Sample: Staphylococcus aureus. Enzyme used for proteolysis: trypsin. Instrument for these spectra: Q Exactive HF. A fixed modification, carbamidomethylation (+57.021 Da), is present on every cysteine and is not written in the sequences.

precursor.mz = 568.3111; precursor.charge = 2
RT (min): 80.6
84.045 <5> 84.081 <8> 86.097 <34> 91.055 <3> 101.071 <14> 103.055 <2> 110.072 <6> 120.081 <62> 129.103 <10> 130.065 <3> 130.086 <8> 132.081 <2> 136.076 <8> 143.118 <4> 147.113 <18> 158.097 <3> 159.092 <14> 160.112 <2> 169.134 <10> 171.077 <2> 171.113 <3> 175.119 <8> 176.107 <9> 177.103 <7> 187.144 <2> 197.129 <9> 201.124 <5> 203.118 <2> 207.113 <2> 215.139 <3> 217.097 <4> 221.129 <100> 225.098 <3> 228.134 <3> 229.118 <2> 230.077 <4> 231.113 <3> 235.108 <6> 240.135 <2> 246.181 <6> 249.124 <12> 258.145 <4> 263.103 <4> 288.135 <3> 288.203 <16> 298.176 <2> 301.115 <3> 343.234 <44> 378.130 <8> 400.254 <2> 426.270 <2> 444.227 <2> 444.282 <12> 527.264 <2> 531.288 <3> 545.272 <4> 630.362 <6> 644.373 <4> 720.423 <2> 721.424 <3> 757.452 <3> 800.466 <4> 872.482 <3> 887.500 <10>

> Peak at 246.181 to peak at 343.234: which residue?
Spacing 97.053 -> proline (P), residue mass 97.053.

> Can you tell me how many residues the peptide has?
Residue count: 10.

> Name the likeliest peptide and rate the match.
1) TFSGIWTPVK, high

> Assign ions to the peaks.
a(2) = 221.129, Imm-F = 120.081, y(3) = 343.234, Imm-L/I = 86.097, y(1) = 147.113, Imm-W = 159.092, b(2) = 249.124, y(4) = 444.282, y(8) = 887.500, y(1)-H2O = 129.103, internal PV-CO = 169.134, internal PV = 197.129, y(1)-NH3 = 130.086, Imm-K-NH3 = 84.081, y(5) = 630.362, y(2) = 246.181, internal FS = 235.108, internal GI-CO = 143.118, internal FS-H2O = 217.097, internal SGI = 258.145, y(7) = 800.466, internal WT = 288.135, internal GI = 171.113, b(2)-H2O = 231.113, internal SGIW = 444.227, y(4)-H2O = 426.270, internal SGI-H2O = 240.135, internal FS-CO = 207.113, internal TPV = 298.176

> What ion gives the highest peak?
You are looking at a(2) at m/z 221.129, which corresponds to the first 2 residues (TF), charge 1+, minus CO.

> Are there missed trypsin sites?
There are none.